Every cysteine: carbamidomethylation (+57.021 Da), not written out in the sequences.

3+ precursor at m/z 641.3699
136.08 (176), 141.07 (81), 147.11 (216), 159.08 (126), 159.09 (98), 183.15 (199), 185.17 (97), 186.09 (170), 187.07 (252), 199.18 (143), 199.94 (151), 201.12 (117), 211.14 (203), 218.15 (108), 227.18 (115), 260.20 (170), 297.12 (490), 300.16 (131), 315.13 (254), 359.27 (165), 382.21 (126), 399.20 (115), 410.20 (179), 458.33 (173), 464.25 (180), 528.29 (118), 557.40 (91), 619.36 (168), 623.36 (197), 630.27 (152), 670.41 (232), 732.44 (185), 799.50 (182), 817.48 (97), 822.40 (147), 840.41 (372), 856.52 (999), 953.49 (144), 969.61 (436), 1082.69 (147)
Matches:
#1 EGQISDPILLGNQVVVLK: 0.99
PTMs: none
Chemical formula: C86H148N22O27
Intensity explained: 73%
Cleavages seen: 12 of 17
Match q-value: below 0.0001
Neutral mass: 1921.088 Da
Order not fixed by the main ion series: E1-G2, I4-D6, P7-I8, N12-Q13
Fragment matches: 147.11 is y1 | 159.08 is a2 | 183.15 is internal-PI-CO | 186.09 is internal-GQ | 187.07 is b2 | 199.18 is internal-IL-CO | 201.12 is internal-IS | 211.14 is internal-PI | 227.18 is internal-IL | 260.20 is y2 | 297.12 is b3-H2O | 315.13 is b3 | 359.27 is y3 | 399.20 is internal-GNQV | 410.20 is b4-H2O | 458.33 is y4 | 557.40 is y5 | 630.27 is b6 | 799.50 is y7 | 822.40 is b8-H2O | 840.41 is b8 | 856.52 is y8 | 953.49 is b9 | 969.61 is y9 | 1082.69 is y10

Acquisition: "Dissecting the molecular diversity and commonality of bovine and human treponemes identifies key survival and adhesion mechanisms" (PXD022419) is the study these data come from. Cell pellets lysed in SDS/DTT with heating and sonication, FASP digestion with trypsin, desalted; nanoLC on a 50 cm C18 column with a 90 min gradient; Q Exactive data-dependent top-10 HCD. Sample details: organism: Treponema phagedenis; material: cell pellet. Enzymatic digestion was performed using trypsin. Acquisition instrument: Q Exactive.